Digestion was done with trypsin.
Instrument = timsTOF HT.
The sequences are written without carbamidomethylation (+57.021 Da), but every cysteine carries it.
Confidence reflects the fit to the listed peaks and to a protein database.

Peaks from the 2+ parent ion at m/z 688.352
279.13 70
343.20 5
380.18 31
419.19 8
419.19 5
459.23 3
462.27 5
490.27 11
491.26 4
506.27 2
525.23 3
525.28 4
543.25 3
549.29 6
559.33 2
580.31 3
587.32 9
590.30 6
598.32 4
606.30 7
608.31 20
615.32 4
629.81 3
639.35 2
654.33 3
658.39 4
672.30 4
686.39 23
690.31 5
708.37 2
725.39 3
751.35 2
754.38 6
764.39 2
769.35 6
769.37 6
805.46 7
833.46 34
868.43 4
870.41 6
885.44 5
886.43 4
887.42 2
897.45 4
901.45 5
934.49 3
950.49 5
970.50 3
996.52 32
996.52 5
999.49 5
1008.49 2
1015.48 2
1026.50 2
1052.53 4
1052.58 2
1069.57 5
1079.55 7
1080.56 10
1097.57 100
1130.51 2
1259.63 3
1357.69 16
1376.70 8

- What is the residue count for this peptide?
  It contains 11 residues.

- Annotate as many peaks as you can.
  279.13 y2
343.20 b3
380.18 y3
459.23 DFPV internal
462.27 a4
490.27 b4
525.23 y4-H2O
543.25 y4
549.29 b9++
587.32 b5
608.31 PVFYT internal
629.81 y10-H2O++
658.39 a6
672.30 y5-H2O
686.39 b6
690.31 y5
805.46 a7
833.46 b7
868.43 y7-H2O
886.43 y7
996.52 b8
1069.57 a9
1079.55 b9-H2O
1097.57 b9
1130.51 y9-H2O

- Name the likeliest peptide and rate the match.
  - VKDFPVFYTPY (0.99)

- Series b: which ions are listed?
  b3, b4, b5, b6, b7, b8 and b9.